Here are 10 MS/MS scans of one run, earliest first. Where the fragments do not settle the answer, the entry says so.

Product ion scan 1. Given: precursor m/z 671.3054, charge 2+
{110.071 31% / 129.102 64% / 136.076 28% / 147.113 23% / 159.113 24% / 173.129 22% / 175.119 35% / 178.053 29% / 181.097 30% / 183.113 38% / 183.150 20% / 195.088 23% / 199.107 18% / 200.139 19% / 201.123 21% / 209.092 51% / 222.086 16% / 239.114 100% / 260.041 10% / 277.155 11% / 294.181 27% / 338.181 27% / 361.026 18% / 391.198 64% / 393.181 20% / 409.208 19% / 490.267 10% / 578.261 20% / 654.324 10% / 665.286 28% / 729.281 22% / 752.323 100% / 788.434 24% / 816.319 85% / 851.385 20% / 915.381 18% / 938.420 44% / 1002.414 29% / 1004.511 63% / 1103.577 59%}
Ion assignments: 147.113 [y1] | 729.281 [y6] | 816.319 [y7] | 915.381 [y8] | 1002.414 [y9] | 129.102 [y1-H2O] | 665.286 [y6-CH4SO] | 851.385 [y8-CH4SO] | 938.420 [y9-CH4SO] | 209.092 [b2-H2O] | 409.208 [b4-H2O] | 199.107 [a2]
Match: EPISVSSGQM[Dioxidation]M[Oxidation]K
How sure: 40%

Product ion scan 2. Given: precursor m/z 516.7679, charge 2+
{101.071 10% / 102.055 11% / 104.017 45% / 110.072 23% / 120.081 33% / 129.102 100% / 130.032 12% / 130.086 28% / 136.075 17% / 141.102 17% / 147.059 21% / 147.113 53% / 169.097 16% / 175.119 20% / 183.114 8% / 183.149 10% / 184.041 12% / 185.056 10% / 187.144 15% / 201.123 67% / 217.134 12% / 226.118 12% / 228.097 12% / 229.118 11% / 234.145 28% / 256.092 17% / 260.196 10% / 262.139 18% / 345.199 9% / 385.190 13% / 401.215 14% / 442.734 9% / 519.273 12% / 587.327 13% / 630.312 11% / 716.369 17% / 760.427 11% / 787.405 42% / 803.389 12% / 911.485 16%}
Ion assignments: 147.113 [y1] | 234.145 [y2] | 519.273 [y5] | 760.427 [y7] | 385.190 [b3] | 129.102 [y1-H2O] | 130.086 [y1-NH3] | 630.312 [y6-NH3] | 147.059 [a1] | 101.071 [imm(Q)]
Match: C[+71.0371]PLQGLDSK selected as M+1
How sure: 80%

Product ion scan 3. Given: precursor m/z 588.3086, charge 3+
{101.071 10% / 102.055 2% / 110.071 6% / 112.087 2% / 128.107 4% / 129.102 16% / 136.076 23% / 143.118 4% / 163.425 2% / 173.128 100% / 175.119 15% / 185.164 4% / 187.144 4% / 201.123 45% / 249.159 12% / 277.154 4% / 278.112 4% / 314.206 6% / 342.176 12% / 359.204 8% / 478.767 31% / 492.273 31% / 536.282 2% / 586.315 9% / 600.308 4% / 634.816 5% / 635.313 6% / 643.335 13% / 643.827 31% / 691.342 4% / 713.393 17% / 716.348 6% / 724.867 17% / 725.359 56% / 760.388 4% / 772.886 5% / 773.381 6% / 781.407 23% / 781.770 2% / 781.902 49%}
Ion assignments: 175.119 [y1] | 359.204 [y3] | 713.393 [y7] | 478.767 [y9²⁺] | 536.282 [y10²⁺] | 643.827 [y12²⁺] | 725.359 [y13²⁺] | 781.902 [y14²⁺] | 201.123 [b2] | 314.206 [b3] | 342.176 [y3-NH3] | 634.816 [y12-H2O²⁺] | 635.313 [y12-NH3²⁺] | 716.348 [y13-H2O²⁺] | 773.381 [y14-NH3²⁺] | 173.128 [a2] | 249.159 [IY-CO internal] | 277.154 [IY internal] | 278.112 [YN internal] | 112.087 [imm(R-NH3)] | 136.076 [imm(Y)]
Match: TVIYNTN[Deamidated]SRPTGVPSR
How sure: 55%
Alternatives: TVIYN[Deamidated]TNSRPTGVPSR, 40%
Localization is not certain.

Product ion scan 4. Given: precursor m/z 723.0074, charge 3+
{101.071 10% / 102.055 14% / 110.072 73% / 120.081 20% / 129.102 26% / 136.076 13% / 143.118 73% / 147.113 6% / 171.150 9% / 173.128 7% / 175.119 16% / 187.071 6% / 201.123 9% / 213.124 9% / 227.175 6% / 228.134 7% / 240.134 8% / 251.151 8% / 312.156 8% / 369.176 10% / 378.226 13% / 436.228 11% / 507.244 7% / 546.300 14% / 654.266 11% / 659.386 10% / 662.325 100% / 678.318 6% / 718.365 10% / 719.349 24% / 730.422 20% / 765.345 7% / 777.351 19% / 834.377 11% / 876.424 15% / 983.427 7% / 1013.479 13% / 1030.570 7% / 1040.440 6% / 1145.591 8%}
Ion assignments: 175.119 [y1] | 662.325 [y5-NH3] | 101.071 [imm(Q)] | 102.055 [imm(E)] | 120.081 [imm(F)]
Match: TSQDTELNNQQDLVEEFR selected as M+1
How sure: 40%

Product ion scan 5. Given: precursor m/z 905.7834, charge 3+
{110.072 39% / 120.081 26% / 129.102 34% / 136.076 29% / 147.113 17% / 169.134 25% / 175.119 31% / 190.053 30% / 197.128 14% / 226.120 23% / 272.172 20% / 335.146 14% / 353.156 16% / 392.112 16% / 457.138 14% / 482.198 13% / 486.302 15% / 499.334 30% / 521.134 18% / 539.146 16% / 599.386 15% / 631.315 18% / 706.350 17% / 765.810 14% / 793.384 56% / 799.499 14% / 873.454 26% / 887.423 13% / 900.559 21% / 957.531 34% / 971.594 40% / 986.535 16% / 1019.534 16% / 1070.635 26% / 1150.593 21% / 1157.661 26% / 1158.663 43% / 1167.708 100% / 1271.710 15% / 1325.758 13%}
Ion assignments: 175.119 [y1] | 272.172 [y2] | 486.302 [y4] | 599.386 [y5] | 799.499 [y7] | 900.559 [y8] | 971.594 [y9] | 1167.708 [y11] | 1325.758 [y13] | 353.156 [b3] | 482.198 [b4] | 335.146 [b3-H2O] | 765.810 [b15-H2O²⁺] | 226.120 [GAP internal] | 110.072 [imm(H)]
Match: SQHEM[Oxidation]DGLGAPQTSAPVATTVITIPR + a sodium ion in place of a proton (+21.982 Da) (site open)
How sure: 40%

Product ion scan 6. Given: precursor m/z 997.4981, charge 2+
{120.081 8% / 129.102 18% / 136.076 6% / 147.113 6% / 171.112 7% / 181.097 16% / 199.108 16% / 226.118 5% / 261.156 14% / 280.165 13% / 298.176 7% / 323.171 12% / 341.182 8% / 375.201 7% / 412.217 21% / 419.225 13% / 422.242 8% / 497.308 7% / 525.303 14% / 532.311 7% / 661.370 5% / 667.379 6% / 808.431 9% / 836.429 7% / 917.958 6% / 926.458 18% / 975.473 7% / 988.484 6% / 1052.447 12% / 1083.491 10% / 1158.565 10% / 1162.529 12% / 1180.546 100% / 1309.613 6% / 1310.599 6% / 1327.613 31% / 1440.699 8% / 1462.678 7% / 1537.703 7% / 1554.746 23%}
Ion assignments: 147.113 [y1] | 261.156 [y2] | 419.225 [y4] | 532.311 [y5] | 1083.491 [y10] | 1180.546 [y11] | 1327.613 [y12] | 1440.699 [y13] | 1554.746 [y14] | 926.458 [y17²⁺] | 341.182 [b4] | 667.379 [b7] | 1462.678 [b14] | 129.102 [y1-H2O] | 1162.529 [y11-H2O] | 1309.613 [y12-H2O] | 1310.599 [y12-NH3] | 1537.703 [y14-NH3] | 323.171 [b4-H2O] | 422.242 [b5-H2O] | 988.484 [precursor-H2O²⁺] | 171.112 [LG internal] | 181.097 [PT-H2O internal] | 199.108 [PT internal] | 280.165 [PTV-H2O internal] | 298.176 [PTV internal] | 375.201 [NLF internal] | 412.217 [PTVN internal] | 525.303 [PTVNL internal] | 120.081 [imm(F)]
Match: AAPTVNLFPPSSEELGTNK plus a sodium ion in place of a proton (+21.982 Da), site not determined
How sure: 90%

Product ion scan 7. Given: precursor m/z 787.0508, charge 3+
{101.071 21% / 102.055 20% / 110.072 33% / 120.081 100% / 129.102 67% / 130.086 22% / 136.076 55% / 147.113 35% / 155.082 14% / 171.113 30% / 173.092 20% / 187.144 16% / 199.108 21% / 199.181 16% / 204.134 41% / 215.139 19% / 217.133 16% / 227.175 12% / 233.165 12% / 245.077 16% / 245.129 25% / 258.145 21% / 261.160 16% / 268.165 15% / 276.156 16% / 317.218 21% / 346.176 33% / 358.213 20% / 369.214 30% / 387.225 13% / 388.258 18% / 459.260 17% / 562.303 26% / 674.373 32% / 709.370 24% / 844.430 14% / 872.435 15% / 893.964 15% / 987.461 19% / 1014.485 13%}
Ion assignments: 147.113 [y1] | 204.134 [y2] | 317.218 [y3] | 388.258 [y4] | 562.303 [y5] | 709.370 [y6] | 872.435 [y7] | 987.461 [y8] | 173.092 [b2] | 387.225 [b4] | 129.102 [y1-H2O] | 130.086 [y1-NH3] | 155.082 [b2-H2O] | 268.165 [b3-H2O] | 369.214 [b4-H2O] | 171.113 [LG internal] | 187.144 [TL-CO internal] | 215.139 [TL internal] | 245.077 [ED internal] | 101.071 [imm(Q)] | 102.055 [imm(E)] | 120.081 [imm(F)] | 136.076 [imm(Y)]
Match: ATLTITGAQAEDEADYFC[+71.0371]ALGK
How sure: 90%

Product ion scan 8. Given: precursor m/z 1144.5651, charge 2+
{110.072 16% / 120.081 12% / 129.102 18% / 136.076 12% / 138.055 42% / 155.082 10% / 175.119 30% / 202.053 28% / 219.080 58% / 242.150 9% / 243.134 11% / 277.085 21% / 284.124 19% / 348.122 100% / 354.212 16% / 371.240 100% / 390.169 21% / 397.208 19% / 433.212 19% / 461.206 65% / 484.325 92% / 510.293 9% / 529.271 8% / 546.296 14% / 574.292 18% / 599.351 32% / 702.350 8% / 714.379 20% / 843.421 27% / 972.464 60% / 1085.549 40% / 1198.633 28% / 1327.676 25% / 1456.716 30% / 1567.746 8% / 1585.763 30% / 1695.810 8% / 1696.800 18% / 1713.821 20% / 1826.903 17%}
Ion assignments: 175.119 [y1] | 371.240 [y3] | 484.325 [y4] | 599.351 [y5] | 714.379 [y6] | 843.421 [y7] | 972.464 [y8] | 1085.549 [y9] | 1198.633 [y10] | 1327.676 [y11] | 1456.716 [y12] | 1585.763 [y13] | 1713.821 [y14] | 1826.903 [y15] | 219.080 [b2] | 348.122 [b3] | 461.206 [b4] | 574.292 [b5] | 702.350 [b6] | 354.212 [y3-NH3] | 1567.746 [y13-H2O] | 1695.810 [y14-H2O] | 1696.800 [y14-NH3] | 155.082 [b2-CH4SO] | 284.124 [b3-CH4SO] | 397.208 [b4-CH4SO] | 510.293 [b5-CH4SO] | 433.212 [a4] | 546.296 [a5] | 242.150 [LQ internal] | 243.134 [EL internal] | 277.085 [M[Oxidation]E internal] | 390.169 [M[Oxidation]EL internal]
Match: AM[Oxidation]ELLQEEELIEEDDIPVR selected as M+1
How sure: 90%

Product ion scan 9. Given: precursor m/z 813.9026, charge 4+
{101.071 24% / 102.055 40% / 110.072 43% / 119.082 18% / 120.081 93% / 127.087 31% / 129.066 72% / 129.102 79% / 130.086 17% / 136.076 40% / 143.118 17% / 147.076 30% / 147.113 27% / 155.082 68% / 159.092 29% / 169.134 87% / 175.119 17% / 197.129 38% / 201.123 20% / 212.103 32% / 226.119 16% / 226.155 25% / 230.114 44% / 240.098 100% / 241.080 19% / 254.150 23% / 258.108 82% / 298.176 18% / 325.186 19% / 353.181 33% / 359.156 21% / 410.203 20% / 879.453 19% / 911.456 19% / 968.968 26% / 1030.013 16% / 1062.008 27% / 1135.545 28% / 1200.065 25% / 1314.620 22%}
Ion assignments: 147.113 [y1] | 911.456 [y15²⁺] | 968.968 [y16²⁺] | 1062.008 [y17²⁺] | 1135.545 [y18²⁺] | 1200.065 [y19²⁺] | 1314.620 [y21²⁺] | 258.108 [b2] | 129.102 [y1-H2O] | 130.086 [y1-NH3] | 879.453 [y15-CH4SO²⁺] | 1030.013 [y17-CH4SO²⁺] | 240.098 [b2-H2O] | 241.080 [b2-NH3] | 353.181 [b3-H2O] | 410.203 [b4-H2O] | 102.055 [a1] | 230.114 [a2] | 127.087 [GP-CO internal] | 155.082 [GP internal] | 169.134 [PV-CO internal] | 197.129 [PV internal] | 201.123 [VT internal] | 254.150 [GPV internal] | 298.176 [PVT internal] | 359.156 [TQE internal] | 101.071 [imm(Q)] | 120.081 [imm(F)] | 159.092 [imm(W)]
Match: EQLGPVTQEFWDNLEKETEALRQEM[Oxidation]SK selected as M+1
How sure: 90%

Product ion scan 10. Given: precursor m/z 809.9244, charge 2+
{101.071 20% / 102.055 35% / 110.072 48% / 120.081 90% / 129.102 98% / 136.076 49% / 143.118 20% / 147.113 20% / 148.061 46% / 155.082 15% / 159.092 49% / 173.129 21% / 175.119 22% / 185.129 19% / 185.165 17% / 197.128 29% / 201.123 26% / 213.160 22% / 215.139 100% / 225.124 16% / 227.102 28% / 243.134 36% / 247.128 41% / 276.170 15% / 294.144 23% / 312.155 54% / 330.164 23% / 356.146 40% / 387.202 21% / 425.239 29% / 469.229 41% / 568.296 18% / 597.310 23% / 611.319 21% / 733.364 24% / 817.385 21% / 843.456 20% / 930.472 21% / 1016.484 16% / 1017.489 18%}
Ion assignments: 148.061 [y1] | 247.128 [y2] | 843.456 [y7] | 243.134 [b2] | 330.164 [b3] | 225.124 [b2-H2O] | 312.155 [b3-H2O] | 425.239 [b4-H2O] | 611.319 [b5-H2O] | 102.055 [a1] | 215.139 [a2] | 173.129 [IS-CO internal] | 185.165 [LV-CO internal] | 201.123 [IS internal] | 213.160 [LV internal] | 227.102 [PE internal] | 276.170 [FK internal] | 356.146 [PEE internal] | 387.202 [SLW internal] | 469.229 [PEEL internal] | 568.296 [PEELV internal] | 120.081 [imm(F)] | 159.092 [imm(W)]
Match: EISLWFKPEELVE
How sure: 85%

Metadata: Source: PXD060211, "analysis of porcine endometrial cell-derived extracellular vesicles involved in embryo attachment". The sample under study is from Sus scrofa domesticus. The sample: strain: primary endometrial cells; material: extracellular vesicles from cell culture medium; medium: DMEM without fetal bovine serum. The enzyme used for digestion was trypsin. Recorded on Q Exactive.